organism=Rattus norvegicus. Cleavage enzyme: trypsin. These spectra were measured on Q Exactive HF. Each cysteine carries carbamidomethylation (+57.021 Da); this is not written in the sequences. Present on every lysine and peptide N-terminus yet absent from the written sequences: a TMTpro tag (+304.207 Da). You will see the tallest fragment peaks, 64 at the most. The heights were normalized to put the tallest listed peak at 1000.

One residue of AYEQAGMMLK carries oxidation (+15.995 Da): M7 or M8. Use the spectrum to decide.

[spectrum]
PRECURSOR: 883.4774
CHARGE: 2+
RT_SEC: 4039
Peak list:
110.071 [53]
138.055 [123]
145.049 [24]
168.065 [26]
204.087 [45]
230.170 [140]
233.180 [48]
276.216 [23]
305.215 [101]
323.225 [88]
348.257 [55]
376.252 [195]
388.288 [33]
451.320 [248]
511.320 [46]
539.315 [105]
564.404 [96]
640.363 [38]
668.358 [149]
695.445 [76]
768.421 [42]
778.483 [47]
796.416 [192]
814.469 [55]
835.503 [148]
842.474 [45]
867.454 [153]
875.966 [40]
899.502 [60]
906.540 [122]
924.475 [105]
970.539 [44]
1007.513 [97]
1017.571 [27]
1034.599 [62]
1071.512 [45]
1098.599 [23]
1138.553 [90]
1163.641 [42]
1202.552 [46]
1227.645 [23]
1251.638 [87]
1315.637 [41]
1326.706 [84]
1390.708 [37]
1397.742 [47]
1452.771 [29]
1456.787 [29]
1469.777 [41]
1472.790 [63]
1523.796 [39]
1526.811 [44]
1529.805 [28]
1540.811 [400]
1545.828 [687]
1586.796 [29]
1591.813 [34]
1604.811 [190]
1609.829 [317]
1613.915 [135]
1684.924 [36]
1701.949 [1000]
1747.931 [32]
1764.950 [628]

The location is M7: AYEQAGM(ox)MLK. Agreement with y3 at 695.445 and b7 at 1071.512 is found for M7 but not for M8.

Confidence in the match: 0.99
Peak annotations: {"y1": 451.320, "y2": 564.404, "y3": 695.445, "y4": 842.474, "y5": 899.502, "y6": 970.539, "y7": 1098.599, "y8": 1227.645, "y9": 1390.708, "b1": 376.252, "b2": 539.315, "b3": 668.358, "b4": 796.416, "b5": 867.454, "b6": 924.475, "b7": 1071.512, "b8": 1202.552, "b9": 1315.637, "y4-CH4SO": 778.483, "y5-CH4SO": 835.503, "y6-CH4SO": 906.540, "y7-CH4SO": 1034.599, "y8-CH4SO": 1163.641, "y9-CH4SO": 1326.706, "b7-CH4SO": 1007.513, "b8-CH4SO": 1138.553, "b9-CH4SO": 1251.638, "a1": 348.257, "a2": 511.320, "a3": 640.363, "a4": 768.421, "cleaved tag": 305.215}